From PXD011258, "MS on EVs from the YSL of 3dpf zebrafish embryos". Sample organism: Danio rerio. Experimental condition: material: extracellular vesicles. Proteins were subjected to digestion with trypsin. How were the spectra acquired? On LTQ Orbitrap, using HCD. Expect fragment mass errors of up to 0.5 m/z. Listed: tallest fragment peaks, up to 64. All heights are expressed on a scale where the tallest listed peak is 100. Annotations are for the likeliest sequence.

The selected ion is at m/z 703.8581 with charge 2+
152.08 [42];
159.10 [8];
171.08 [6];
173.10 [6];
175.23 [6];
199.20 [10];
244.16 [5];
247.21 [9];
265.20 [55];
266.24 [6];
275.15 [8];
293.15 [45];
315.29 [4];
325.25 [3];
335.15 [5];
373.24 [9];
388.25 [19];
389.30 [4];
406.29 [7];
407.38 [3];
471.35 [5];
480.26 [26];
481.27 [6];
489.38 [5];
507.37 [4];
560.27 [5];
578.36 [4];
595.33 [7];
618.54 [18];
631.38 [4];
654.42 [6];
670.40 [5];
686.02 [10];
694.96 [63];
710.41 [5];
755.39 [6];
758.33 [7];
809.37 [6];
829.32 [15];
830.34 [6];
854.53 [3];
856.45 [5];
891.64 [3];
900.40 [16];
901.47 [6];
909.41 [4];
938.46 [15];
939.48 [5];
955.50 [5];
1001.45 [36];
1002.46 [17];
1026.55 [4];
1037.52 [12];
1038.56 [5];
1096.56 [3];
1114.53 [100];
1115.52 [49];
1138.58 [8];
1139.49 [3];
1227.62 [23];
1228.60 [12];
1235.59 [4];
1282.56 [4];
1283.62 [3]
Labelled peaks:
152.08: a1
175.23: y1
265.20: a2
275.15: b2-H2O
293.15: b2
388.25: b3-H2O
389.30: b3-H2O isotope
406.29: b3
480.26: y4
481.27: y4 isotope
489.38: b4-H2O
507.37: b4
560.27: b5-H2O
578.36: b5
595.33: y5
631.38: b6-H2O
694.96: prec-H2O^2+
758.33: y6
829.32: y7
830.34: y7 isotope
900.40: y8
901.47: y8 isotope
909.41: b8-H2O
1001.45: y9
1002.46: y9 isotope
1096.56: y10-H2O
1114.53: y10
1115.52: y10 isotope
1227.62: y11
1228.60: y11 isotope
Possible identities:
- [Acetyl]-HILTAAYDTGFR: 75%
- another sequence or form: 25%
Neutral mass: 1405.702 Da